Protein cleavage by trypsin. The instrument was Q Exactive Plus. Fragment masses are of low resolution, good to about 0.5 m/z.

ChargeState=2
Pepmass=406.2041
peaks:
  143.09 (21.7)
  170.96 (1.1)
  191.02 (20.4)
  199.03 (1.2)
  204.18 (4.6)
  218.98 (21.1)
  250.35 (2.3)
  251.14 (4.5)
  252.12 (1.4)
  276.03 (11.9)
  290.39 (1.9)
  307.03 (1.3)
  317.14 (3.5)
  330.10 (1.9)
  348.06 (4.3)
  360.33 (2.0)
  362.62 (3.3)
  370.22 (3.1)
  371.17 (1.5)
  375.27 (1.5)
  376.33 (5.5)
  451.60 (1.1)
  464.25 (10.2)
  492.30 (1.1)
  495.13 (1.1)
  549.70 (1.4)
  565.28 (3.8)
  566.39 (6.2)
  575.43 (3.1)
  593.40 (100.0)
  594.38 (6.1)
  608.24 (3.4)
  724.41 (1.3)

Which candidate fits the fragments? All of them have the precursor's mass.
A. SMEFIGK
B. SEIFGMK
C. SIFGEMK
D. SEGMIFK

Option A, SMEFIGK.

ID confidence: firm
Peaks accounted for: {"a2": 191.02, "y2": 204.18, "b2": 218.98, "y3": 317.14, "b3": 348.06, "y6++": 362.62, "y4": 464.25, "b4": 495.13, "y5-H2O": 575.43, "y5": 593.40, "y5 13C": 594.38, "b5": 608.24}